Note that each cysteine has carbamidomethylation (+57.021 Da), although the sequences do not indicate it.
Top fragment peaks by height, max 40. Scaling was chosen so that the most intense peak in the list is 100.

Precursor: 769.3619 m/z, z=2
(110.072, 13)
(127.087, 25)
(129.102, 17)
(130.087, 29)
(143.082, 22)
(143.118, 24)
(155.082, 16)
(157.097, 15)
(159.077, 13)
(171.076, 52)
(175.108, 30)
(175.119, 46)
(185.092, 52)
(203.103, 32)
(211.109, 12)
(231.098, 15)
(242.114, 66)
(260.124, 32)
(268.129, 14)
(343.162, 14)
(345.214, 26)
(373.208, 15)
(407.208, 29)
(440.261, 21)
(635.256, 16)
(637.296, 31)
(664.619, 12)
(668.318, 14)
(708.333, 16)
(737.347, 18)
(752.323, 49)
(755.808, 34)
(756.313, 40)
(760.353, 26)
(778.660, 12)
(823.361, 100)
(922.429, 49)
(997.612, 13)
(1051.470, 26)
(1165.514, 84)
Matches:
1) TTGINEVADTETMR (99%)
Chemical formula: C61H104N18O26S
Calculated mass: 1536.7090 Da
Mass error: +0.2 ppm
Share of listed intensity explained: 64%
Bond coverage: 10 of 13
Precursor neutral mass: 1536.709 Da
Residues whose order the peaks leave open: T10-E11, T12-M13
Ion assignments:
(110.072, 13) none
(127.087, 25) none
(129.102, 17) none
(130.087, 29) none
(143.082, 22) none
(143.118, 24) none
(155.082, 16) none
(157.097, 15) none
(159.077, 13) int. TG
(171.076, 52) none
(175.108, 30) a2
(175.119, 46) y1
(185.092, 52) b2-H2O
(203.103, 32) b2
(211.109, 12) none
(231.098, 15) int. TE
(242.114, 66) b3-H2O
(260.124, 32) b3
(268.129, 14) none
(343.162, 14) int. NEV
(345.214, 26) a4
(373.208, 15) b4
(407.208, 29) y3
(440.261, 21) none
(635.256, 16) none
(637.296, 31) y5
(664.619, 12) none
(668.318, 14) y12++
(708.333, 16) none
(737.347, 18) none
(752.323, 49) y6
(755.808, 34) none
(756.313, 40) none
(760.353, 26) precursor-H2O++
(778.660, 12) none
(823.361, 100) y7
(922.429, 49) y8
(997.612, 13) none
(1051.470, 26) y9
(1165.514, 84) y10

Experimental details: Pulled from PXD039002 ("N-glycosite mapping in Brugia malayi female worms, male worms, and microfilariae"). Organism: Brugia malayi. Experimental condition: material: whole worms; time: adult male; treatment: PNGase F deglycosylation in 18O water; extract: total tryptic peptides (no enrichment). The proteins had been digested by trypsin. The peptides were measured on Q Exactive.